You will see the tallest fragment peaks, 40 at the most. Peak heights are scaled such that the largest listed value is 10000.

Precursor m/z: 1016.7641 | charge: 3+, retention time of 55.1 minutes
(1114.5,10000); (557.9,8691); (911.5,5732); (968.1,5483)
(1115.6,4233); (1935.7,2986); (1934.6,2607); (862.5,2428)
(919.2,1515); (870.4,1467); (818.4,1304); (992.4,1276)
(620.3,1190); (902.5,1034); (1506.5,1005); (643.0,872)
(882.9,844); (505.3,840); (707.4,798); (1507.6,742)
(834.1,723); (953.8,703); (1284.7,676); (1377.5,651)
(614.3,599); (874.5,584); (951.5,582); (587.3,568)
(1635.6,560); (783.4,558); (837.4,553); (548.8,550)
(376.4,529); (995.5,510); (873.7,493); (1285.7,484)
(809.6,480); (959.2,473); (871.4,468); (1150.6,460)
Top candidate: [+229.1629]-QASASYDS[+79.9663]EEEEEGLPM[+15.9949]SYDEK[+229.1629]
Confidence: 70%
Alternatives: [+229.1629]-QASAS[+79.9663]YDSEEEEEGLPM[+15.9949]SYDEK[+229.1629] [20%]
Taxon: Homo sapiens
Neutral mass: 3047.270 Da
Interpreted peaks (top candidate): {"376.4": "y1 +K[+229.1629]", "505.3": "y2 +E", "620.3": "y3 +D", "783.4": "y4 +Y", "870.4": "y5 +S", "1114.5": "y7 +PM[+15.9949]", "557.9": "y7++", "614.3": "y8++ +L", "1284.7": "y9 +G", "643.0": "y9++", "707.4": "y10++ +E", "587.3": "b4", "837.4": "b6 +SY", "1377.5": "b10", "1506.5": "b11 +E", "1635.6": "b12 +E", "818.4": "b12++", "882.9": "b13++ +E", "911.5": "b14++ +G", "1934.6": "b15 +L", "968.1": "b15++", "1150.6": "b9-H3PO4", "834.1": "b13-H3PO4++", "862.5": "b14-H3PO4++", "902.5": "b14-H2O++", "919.2": "b15-H3PO4++", "871.4": "y5 isotope", "1115.6": "y7 isotope", "1285.7": "y9 isotope", "1507.6": "b11 isotope", "1935.7": "b15 isotope"}

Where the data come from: The specimen is from Homo sapiens. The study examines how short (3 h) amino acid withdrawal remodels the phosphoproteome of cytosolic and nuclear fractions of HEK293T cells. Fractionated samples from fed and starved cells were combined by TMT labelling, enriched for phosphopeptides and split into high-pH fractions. Experimental condition: strain: HEK293T; material: cells; extract: phosphopeptide enrichment (Fe-NTA); fraction: 3. Enzymatic digestion was performed using trypsin. Fragment spectra were generated by CID and measured on Orbitrap Fusion Lumos. Fragment masses are of low resolution, good to about 0.5 m/z.